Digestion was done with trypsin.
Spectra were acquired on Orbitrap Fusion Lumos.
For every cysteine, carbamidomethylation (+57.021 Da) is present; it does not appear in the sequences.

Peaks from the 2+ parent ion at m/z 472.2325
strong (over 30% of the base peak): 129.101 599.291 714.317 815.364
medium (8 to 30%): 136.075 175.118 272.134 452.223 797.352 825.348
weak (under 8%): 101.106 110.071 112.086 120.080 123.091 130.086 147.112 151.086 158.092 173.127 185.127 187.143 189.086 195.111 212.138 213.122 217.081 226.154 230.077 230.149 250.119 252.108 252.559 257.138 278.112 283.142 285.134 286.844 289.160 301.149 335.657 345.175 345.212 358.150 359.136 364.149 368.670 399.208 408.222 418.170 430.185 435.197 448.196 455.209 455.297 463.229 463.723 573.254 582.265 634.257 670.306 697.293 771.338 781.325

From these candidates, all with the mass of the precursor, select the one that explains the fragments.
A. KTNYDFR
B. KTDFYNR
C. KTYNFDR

B, namely KTDFYNR. Ion matches (b and y): 4 for A, 8 for B and 4 for C.

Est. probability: 0.99
Marked peaks:
175.118	y1
289.160	y2
452.223	y3
599.291	y4
714.317	y5
815.364	y6
230.149	b2
345.175	b3
158.092	y1-17
272.134	y2-17
435.197	y3-17
582.265	y4-17
697.293	y5-17
797.352	y6-18
212.138	b2-18
213.122	b2-17
101.106	a1
463.229	precursor-18^2
463.723	precursor-17^2
189.086	int TD-28
217.081	int TD
250.119	int YN-28
278.112	int YN
364.149	int TDF
112.086	Imm-R-17
120.080	Imm-F
136.075	Imm-Y